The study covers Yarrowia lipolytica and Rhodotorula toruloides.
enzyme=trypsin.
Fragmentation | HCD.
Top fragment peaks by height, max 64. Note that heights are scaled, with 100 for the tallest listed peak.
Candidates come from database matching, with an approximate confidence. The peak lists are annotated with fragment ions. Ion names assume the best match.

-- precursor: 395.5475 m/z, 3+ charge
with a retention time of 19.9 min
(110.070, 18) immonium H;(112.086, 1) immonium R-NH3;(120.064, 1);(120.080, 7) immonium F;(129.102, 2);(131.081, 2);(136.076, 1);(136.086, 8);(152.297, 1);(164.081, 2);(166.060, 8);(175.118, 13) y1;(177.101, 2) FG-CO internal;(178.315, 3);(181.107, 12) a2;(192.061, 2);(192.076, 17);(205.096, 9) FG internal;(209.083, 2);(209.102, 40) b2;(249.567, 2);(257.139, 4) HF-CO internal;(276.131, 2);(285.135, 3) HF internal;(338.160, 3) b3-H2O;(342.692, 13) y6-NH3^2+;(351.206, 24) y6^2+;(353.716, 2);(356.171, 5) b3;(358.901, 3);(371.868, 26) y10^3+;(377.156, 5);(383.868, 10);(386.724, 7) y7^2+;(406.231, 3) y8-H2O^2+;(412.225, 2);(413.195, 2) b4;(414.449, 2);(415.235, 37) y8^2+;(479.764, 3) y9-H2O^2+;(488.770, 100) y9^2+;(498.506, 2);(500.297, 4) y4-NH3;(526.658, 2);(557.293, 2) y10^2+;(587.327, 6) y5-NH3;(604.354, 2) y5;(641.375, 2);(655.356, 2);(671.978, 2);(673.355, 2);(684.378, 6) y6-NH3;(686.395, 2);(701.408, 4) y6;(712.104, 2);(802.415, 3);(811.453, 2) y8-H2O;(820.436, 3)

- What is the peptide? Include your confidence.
  1) AHFGAPSSVRR (confidence 0.99)